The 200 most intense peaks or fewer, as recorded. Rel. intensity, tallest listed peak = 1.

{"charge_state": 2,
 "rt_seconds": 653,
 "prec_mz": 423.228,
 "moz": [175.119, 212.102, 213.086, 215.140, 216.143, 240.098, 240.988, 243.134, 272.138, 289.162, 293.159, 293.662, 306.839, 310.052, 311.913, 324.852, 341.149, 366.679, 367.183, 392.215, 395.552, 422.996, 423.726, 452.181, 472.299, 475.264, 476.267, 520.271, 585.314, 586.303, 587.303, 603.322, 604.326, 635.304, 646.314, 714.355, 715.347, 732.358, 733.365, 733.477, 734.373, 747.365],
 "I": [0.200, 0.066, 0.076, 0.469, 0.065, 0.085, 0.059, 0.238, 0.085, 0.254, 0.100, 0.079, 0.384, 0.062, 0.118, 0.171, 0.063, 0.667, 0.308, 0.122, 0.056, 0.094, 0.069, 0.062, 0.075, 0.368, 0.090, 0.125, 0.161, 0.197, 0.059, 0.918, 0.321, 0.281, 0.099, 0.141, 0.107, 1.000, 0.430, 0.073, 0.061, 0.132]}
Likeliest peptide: IEQSVNR
Match probability: 98%
Alternatives: -
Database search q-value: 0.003
Observed mass: 844.441 Da
Order not fixed by the main ion series: S4-V5
Fragment ions: 175.12 y1 | 215.14 a2 | 216.14 a2 iso1 | 243.13 b2 | 272.14 y2-NH3 | 289.16 y2 | 293.16 y5-H2O^2+ | 293.66 y5-H2O^2+ iso1 | 475.26 y4 | 476.27 y4 iso1 | 585.31 y5-H2O | 586.30 y5-NH3 | 587.30 y5-NH3 iso1 | 603.32 y5 | 604.33 y5 iso1 | 714.36 y6-H2O | 715.35 y6-NH3 | 732.36 y6 | 733.37 y6 iso1 | 734.37 y6 iso2

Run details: Material from Nicotiana benthamiana was analysed. Experimental condition: material: leaf; treatment: biotin labelling; time: 30 min; extract: streptavidin enrichment of biotinylated proteins. Cleavage enzyme: trypsin. Tandem mass spectra were obtained on Q Exactive by means of HCD fragmentation.